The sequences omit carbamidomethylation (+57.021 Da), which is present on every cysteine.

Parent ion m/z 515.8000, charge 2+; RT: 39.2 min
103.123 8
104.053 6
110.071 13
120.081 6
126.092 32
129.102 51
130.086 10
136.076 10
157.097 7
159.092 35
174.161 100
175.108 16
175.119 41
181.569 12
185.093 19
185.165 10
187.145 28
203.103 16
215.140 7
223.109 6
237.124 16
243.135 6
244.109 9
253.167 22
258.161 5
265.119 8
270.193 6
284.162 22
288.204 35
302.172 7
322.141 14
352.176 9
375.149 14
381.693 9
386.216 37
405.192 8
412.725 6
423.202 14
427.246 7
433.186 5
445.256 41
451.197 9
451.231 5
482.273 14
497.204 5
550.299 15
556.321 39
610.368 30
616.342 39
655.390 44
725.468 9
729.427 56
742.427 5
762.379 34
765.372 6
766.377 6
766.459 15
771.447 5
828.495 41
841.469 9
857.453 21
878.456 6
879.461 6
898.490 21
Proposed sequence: TTVLVNDIR - 0.99
Modifications: none | Chemical formula: C44H79N13O15 | Precursor mass error: +3.5 ppm | Explained intensity: 25% | Cleavages seen: 5 of 8 | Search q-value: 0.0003 | Protein's organism: Saccharomyces cerevisiae | Precursor neutral mass: 1029.585 Da
Annotated peaks: 175.108 [a2] | 175.119 [y1] | 185.093 [b2-H2O] | 203.103 [b2] | 284.162 [b3-H2O] | 288.204 [y2] | 302.172 [b3] | 616.342 [y5] | 729.427 [y6] | 828.495 [y7]
Likely also present: LRPDFLDR, charge 2, m/z 516.29; its peaks: 270.193 [b2] | 482.273 [b4] | 550.299 [y4] | 742.427 [b6] | 762.379 [y6] | 857.453 [b7]

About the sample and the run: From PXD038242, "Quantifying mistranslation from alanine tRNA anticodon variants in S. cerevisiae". This one is from Saccharomyces cerevisiae. Proteolytic enzyme: trypsin. Fragment spectra were generated by HCD and measured on Orbitrap Eclipse.